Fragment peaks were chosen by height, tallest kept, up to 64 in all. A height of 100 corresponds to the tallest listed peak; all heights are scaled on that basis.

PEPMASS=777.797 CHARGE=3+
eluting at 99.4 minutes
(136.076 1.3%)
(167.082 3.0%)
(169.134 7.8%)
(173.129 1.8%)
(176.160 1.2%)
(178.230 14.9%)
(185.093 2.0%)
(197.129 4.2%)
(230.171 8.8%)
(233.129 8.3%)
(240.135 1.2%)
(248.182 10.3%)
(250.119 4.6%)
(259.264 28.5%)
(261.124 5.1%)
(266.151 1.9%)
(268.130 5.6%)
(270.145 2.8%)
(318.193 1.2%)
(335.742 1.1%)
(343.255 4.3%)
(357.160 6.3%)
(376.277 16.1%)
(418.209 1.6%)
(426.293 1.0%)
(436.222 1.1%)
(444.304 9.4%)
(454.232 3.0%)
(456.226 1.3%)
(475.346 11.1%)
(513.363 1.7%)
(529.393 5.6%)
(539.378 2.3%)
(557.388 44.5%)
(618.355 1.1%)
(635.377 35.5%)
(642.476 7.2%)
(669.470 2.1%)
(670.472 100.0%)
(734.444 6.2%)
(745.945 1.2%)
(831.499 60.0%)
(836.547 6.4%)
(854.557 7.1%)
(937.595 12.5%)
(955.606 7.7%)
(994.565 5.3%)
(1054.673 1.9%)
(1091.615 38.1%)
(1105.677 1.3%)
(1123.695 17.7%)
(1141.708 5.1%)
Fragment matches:
ion	m/z
b4	670.47
y5	831.50
b3	557.39
y7	1091.62
y3	635.38
b9-18	1123.70
y1	376.28
b7-18	937.60
y2	475.35
b2	444.30
tag ion	230.17
internal-PY-28	233.13
internal-VP-28	169.13
b7	955.61
a4	642.48
b6	854.56
b6-18	836.55
internal-PVC[+57.0215]	357.16
y4	734.44
a3	529.39
y6	994.57
internal-PY	261.12
b9	1141.71
b1	343.26
internal-VP	197.13
internal-PS-18	167.08
b3-18	539.38
internal-PS	185.09
b8	1054.67
internal-PVC[+57.0215]V	456.23
immonium Y	136.08
y3^2	318.19
y3-17	618.36
b2-18	426.29
Proposed peptides:
* [+229.1629]-LTLLPSTVSVPYPVC[+57.0215]VK[+229.1629] [confident]
Modified residues: a TMT 6/10/11-plex tag on the N-terminus, carbamidomethylation on C15 and a TMT 6/10/11-plex tag on K17
Formula: C103[13C]8H185N21[15N]2O28S
Calculated mass: 2330.3689 Da
Cleavages seen: 15 of 16
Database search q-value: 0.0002
Source protein: 6-phosphogluconolactonase (pgl, O34499)

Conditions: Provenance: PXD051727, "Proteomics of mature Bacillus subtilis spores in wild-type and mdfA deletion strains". The sample was prepared from Bacillus subtilis PY79. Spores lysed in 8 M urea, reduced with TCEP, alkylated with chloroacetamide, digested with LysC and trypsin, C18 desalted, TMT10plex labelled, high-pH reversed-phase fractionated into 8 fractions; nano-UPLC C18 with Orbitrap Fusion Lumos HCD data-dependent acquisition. Sample details: strain: PY79; material: mature spores; extract: high pH reversed-phase peptide fraction; fraction: 8. Protein digestion was performed with trypsin.